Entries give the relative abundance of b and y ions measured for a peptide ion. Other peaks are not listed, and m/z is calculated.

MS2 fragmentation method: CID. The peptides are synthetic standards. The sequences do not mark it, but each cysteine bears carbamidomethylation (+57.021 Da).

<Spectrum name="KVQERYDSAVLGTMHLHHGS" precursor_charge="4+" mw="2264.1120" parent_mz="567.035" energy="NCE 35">
<MZ>228.171 243.140 275.640 300.130 321.190 344.170 356.229 359.849 396.870 402.722 409.690 420.549 430.566 437.189 449.574 460.235 483.256 485.272 487.902 488.725 503.751 526.936 539.270 542.256 545.267 550.273 572.623 588.804 594.801 610.317 630.319 637.304 641.373 645.346 656.004 673.835 679.990 687.332 701.690 713.013 720.697 724.381 731.349 789.901 812.880 818.373 858.430 914.972 919.420 976.442 983.502 1089.526</MZ>
<h>2 2 5 18 2 11 4 2 2 13 5 4 4 13 5 42 5 7 2 11 7 33 35 9 33 33 16 18 11 18 7 15 13 20 51 67 56 27 18 100 7 22 11 11 2 5 7 11 11 7 9 2</h>
<assignment>"b2+" "b4++" "y5++" "y3+" "b5++" "y6++" "b3+" "b9+++" "y11+++" "b6++" "y7++" "y12+++" "b11+++" "y4+" "b12+++" "b7++" "b13+++" "b4+" "y14+++" "y9++" "b8++" "b14+++" "b9++" "y15+++" "y10++" "y5+" "b15+++" "b10++" "y11++" "b16+++" "y12++" "y17+++" "b5+" "b11++" "b17+++" "y13++" "y18+++" "y6+" "b18+++" "y19+++" "b19+++" "b13++" "y14++" "b14++" "y15++" "y7+" "b15++" "b16++" "y8+" "y9+" "b17++" "y10+"</assignment>
</Spectrum>

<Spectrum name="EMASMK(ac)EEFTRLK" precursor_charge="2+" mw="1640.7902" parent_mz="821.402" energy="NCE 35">
<MZ>260.197 261.090 332.127 397.232 416.298 419.159 425.178 489.699 517.346 546.806 550.200 563.233 612.326 613.757 655.842 664.414 691.808 720.305 748.350 756.881 793.457 849.348 922.499 978.391 1092.605 1125.459 1223.645 1226.507 1310.677 1381.714 1382.608 1495.692 1512.755</MZ>
<h>5 29 6 1 15 6 2 3 33 13 6 3 19 8 49 70 71 23 34 38 100 8 55 9 69 4 24 4 25 40 36 43 9</h>
<assignment>"y2+" "b2+" "b3+" "y6++" "y3+" "b4+" "b7++" "b8++" "y4+" "y8++" "b5+" "b9++" "y9++" "b10++" "y10++" "y5+" "b11++" "b6+" "b12++" "y12++" "y6+" "b7+" "y7+" "b8+" "y8+" "b9+" "y9+" "b10+" "y10+" "y11+" "b11+" "b12+" "y12+"</assignment>
</Spectrum>

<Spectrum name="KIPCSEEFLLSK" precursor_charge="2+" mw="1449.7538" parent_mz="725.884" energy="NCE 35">
<MZ>234.145 242.186 460.313 605.295 607.381 652.831 661.837 952.499 1104.539 1112.529 1209.582 1217.623 1304.656 1322.666</MZ>
<h>2 3 1 100 3 2 22 7 2 2 55 4 1 3</h>
<assignment>"y2+" "b2+" "y4+" "y10++" "y5+" "b11++" "y11++" "y8+" "b9+" "y9+" "y10+" "b10+" "b11+" "y11+"</assignment>
</Spectrum>

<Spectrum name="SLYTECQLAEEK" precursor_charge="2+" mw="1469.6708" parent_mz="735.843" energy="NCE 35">
<MZ>276.155 364.187 405.198 465.234 476.235 554.253 589.319 594.277 635.785 717.378 754.308 877.408 882.366 995.450 1006.451 1066.487 1107.499 1195.530 1270.562 1324.573</MZ>
<h>8 7 19 4 27 2 10 7 100 10 2 32 6 16 21 23 49 14 16 10</h>
<assignment>"y2+" "b3+" "y3+" "b4+" "y4+" "y9++" "y5+" "b5+" "y10++" "y6+" "b6+" "y7+" "b7+" "b8+" "y8+" "b9+" "y9+" "b10+" "y10+" "b11+"</assignment>
</Spectrum>

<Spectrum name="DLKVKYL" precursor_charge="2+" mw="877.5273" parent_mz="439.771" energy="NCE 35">
<MZ>132.102 228.644 229.118 295.165 325.715 357.213 374.224 382.257 423.260 456.282 522.329 584.377 650.424 747.440</MZ>
<h>2 5 7 16 24 4 17 100 10 11 26 8 30 6</h>
<assignment>"y1+" "b4++" "b2+" "y2+" "y5++" "b3+" "b6++" "y6++" "y3+" "b4+" "y4+" "b5+" "y5+" "b6+"</assignment>
</Spectrum>

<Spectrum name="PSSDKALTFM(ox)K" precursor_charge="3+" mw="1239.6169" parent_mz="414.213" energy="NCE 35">
<MZ>147.113 185.092 258.127 271.636 272.124 294.148 328.178 350.187 387.151 400.711 427.744 441.217 474.245 485.257 515.246 528.773 542.264 547.763 572.289 586.283 655.348 699.367 726.385</MZ>
<h>8 19 4 4 4 21 12 21 79 23 8 21 6 6 44 46 65 10 100 12 23 8 12</h>
<assignment>"y1+" "b2+" "b5++" "y4++" "b3+" "y2+" "y5++" "b7++" "b4+" "b8++" "y7++" "y3+" "b9++" "y8++" "b5+" "y9++" "y4+" "b10++" "y10++" "b6+" "y5+" "b7+" "y6+"</assignment>
</Spectrum>

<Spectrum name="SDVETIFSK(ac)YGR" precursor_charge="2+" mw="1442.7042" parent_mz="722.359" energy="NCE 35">
<MZ>232.140 302.135 395.204 431.177 507.274 532.225 565.309 571.796 621.330 645.309 652.341 678.843 792.377 799.410 879.409 912.494 1013.541 1049.515 1142.584 1212.578 1269.600</MZ>
<h>7 3 31 7 1 9 24 3 6 32 50 2 22 100 12 21 31 20 10 15 8</h>
<assignment>"y2+" "b3+" "y3+" "b4+" "y8++" "b5+" "y4+" "y9++" "y10++" "b6+" "y5+" "y11++" "b7+" "y6+" "b8+" "y7+" "y8+" "b9+" "y9+" "b10+" "b11+"</assignment>
</Spectrum>

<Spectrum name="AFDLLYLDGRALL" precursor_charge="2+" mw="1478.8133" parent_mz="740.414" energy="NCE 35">
<MZ>245.186 316.223 334.140 447.224 472.324 529.346 560.308 573.848 582.806 618.325 631.361 644.373 674.867 704.895 723.371 757.457 836.455 920.520 951.482 1008.504 1033.604 1164.605 1235.642 1348.726</MZ>
<h>3 2 1 1 2 7 8 1 24 82 2 11 100 4 16 9 10 14 5 2 3 12 47 3</h>
<assignment>"y2+" "y3+" "b3+" "b4+" "y4+" "y5+" "b5+" "y10++" "b10++" "b11++" "y11++" "y6+" "b12++" "y12++" "b6+" "y7+" "b7+" "y8+" "b8+" "b9+" "y9+" "b10+" "b11+" "b12+"</assignment>
</Spectrum>

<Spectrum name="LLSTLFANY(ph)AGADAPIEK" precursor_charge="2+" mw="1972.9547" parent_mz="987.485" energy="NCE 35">
<MZ>276.155 314.207 389.239 415.255 436.230 486.292 528.339 557.329 614.766 650.284 672.356 675.408 723.819 743.393 746.445 780.361 800.415 830.885 860.488 871.452 874.401 930.943 1103.517 1114.482 1174.554 1228.525 1231.576 1299.562 1302.613 1417.640 1446.630 1488.677 1559.714 1585.730 1660.762 1698.814 1747.794 1827.856</MZ>
<h>1 2 2 6 2 67 10 41 2 4 35 13 10 21 10 18 60 22 15 58 30 13 26 35 32 75 11 100 20 37 100 61 9 1 3 9 4 14</h>
<assignment>"y2+" "b3+" "y3+" "b4+" "y9++" "y4+" "b5+" "y5+" "y11++" "y12++" "y6+" "b6+" "y13++" "y7+" "b7+" "y14++" "y8+" "y15++" "b8+" "y9+" "y16++" "y17++" "b9+" "y10+" "b10+" "y11+" "b11+" "y12+" "b12+" "b13+" "y13+" "b14+" "y14+" "b15+" "y15+" "b16+" "y16+" "b17+"</assignment>
</Spectrum>

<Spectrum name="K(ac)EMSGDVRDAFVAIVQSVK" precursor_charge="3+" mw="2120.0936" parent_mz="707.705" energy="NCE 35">
<MZ>288.128 300.155 333.213 345.642 372.734 395.176 422.269 431.196 461.272 473.227 518.228 530.740 531.321 560.340 566.259 575.249 588.835 639.793 666.885 673.424 689.327 690.276 716.420 724.846 744.461 773.933 781.388 789.345 802.444 830.922 843.530 845.960 894.951 911.480 938.467 945.446 976.001 988.001 990.598 1060.473 1061.635 1131.510 1176.662 1278.578</MZ>
<h>2 14 4 1 1 2 3 10 5 3 2 8 1 18 12 2 1 20 7 32 57 58 71 14 45 3 16 2 13 15 31 30 12 100 3 3 6 1 11 1 2 3 2 6</h>
<assignment>"b5++" "b2+" "y3+" "b6++" "y7++" "b7++" "y8++" "b3+" "y4+" "b8++" "b4+" "b9++" "y10++" "y5+" "b10++" "b5+" "y11++" "b11++" "y12++" "y6+" "b12++" "b6+" "y13++" "b13++" "y7+" "y14++" "b14++" "b7+" "y15++" "b15++" "y8+" "y16++" "b16++" "y17++" "b17++" "b8+" "y18++" "b18++" "y9+" "b9+" "y10+" "b10+" "y11+" "b11+"</assignment>
</Spectrum>